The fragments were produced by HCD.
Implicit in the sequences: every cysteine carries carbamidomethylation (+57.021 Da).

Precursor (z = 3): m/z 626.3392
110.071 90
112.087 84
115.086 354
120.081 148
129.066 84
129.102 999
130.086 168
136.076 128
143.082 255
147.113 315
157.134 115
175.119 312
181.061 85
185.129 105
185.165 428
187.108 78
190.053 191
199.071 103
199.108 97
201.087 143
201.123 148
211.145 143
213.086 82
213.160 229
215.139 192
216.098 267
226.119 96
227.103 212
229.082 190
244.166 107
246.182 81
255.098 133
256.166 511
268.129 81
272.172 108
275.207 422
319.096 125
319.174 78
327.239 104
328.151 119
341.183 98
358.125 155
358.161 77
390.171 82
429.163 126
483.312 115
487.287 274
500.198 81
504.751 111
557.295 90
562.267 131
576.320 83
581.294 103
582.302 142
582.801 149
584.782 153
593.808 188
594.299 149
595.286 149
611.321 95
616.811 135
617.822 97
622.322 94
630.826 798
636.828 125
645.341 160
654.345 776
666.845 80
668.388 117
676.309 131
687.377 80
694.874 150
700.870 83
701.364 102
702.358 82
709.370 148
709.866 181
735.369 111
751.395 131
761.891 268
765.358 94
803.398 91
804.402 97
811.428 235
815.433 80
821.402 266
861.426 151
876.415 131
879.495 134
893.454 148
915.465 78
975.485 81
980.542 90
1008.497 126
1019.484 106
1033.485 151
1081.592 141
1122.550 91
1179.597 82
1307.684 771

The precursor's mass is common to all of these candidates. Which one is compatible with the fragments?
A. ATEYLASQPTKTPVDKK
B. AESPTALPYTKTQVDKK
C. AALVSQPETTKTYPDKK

Best fit: C

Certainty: 0.99
Assignments:
- 115.086: a2
- 129.102: y1-H2O
- 130.086: y1-NH3
- 136.076: immonium Y
- 143.082: b2
- 147.113: y1
- 187.108: y3-NH3(2+)
- 256.166: b3
- 275.207: y2
- 328.151: internal PET
- 341.183: internal PDK
- 487.287: y4
- 557.295: internal PETTK
- 645.341: y11-H2O(2+)
- 654.345: y11(2+)
- 709.370: y12-H2O(2+)
- 709.866: y12-NH3(2+)
- 751.395: y6
- 761.891: y13(2+)
- 811.428: y14(2+)
- 879.495: y7
- 980.542: y8
- 1081.592: y9
- 1307.684: y11